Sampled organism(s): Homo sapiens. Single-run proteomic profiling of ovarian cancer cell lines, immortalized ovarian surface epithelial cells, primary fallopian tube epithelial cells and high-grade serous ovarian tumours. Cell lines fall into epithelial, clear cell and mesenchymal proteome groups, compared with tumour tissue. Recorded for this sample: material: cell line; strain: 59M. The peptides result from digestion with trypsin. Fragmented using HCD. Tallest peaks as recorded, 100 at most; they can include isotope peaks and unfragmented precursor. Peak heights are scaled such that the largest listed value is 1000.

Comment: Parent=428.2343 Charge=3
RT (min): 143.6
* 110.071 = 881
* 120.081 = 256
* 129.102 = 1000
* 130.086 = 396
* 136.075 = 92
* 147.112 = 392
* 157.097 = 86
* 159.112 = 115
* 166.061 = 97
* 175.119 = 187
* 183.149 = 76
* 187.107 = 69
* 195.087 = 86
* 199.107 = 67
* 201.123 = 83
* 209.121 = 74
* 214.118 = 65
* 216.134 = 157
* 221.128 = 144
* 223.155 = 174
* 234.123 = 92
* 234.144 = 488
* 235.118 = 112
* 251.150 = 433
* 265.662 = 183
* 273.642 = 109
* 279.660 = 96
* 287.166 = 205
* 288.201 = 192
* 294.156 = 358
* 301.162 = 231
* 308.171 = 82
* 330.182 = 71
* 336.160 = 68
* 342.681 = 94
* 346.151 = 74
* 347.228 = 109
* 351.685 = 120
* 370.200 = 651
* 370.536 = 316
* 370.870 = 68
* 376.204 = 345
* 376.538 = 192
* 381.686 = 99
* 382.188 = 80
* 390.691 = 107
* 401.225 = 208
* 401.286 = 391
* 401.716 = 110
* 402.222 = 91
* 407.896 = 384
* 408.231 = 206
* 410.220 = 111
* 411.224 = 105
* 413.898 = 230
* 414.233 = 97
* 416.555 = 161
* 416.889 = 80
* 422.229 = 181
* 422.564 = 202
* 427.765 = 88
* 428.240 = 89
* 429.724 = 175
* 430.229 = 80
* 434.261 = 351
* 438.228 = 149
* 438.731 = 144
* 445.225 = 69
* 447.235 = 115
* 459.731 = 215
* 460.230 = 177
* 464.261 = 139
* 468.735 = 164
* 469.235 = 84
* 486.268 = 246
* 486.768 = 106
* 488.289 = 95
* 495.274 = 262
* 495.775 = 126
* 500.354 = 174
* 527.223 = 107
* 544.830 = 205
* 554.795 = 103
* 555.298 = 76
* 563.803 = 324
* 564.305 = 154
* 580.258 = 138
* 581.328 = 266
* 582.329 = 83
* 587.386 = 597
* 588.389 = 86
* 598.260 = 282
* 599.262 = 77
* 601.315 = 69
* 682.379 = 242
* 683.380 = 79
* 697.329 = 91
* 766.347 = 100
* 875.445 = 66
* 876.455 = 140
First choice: [Carbamyl]-LHLGHTFSLSK 0.99
PTMs: carbamylation on the N-terminus; Error: -1.5 ppm; Explained intensity: 54%; Protein's organism: Homo sapiens; Measured neutral mass: 1281.681 Da; Residues whose order the peaks leave open: none
Peak labels:
y1: 147.112
y2: 234.144
y3: 347.228
y4: 434.261
y5: 581.328
y6: 682.379
y7^2: 410.220
y8: 876.455
y9^2: 495.274
y10^2: 563.803
y10^3: 376.204
b1: 157.097
b2: 294.156
b4: 464.261
b5: 601.315
b5^2: 301.162
b6^2: 351.685
b8^2: 468.735
y1-17: 130.086
y2-18: 216.134
y4-17^2: 209.121
y9-18^2: 486.268
y10-18^2: 554.795
b6-18^2: 342.681
b8-18^2: 459.731
a1: 129.102
prec-18^3: 422.229
internal GH: 195.087
internal SL: 201.123
internal HL-28: 223.155
internal HL: 251.150
internal HLG: 308.171
imm H: 110.071
imm F: 120.081
y10^3 M+1: 376.538
prec-18^3 M+1: 422.564
b8-18^2 M+1: 460.230
b8^2 M+1: 469.235
y9-18^2 M+1: 486.768
y9^2 M+1: 495.775
y10-18^2 M+1: 555.298
y10^2 M+1: 564.305
y5 M+1: 582.329
y6 M+1: 683.380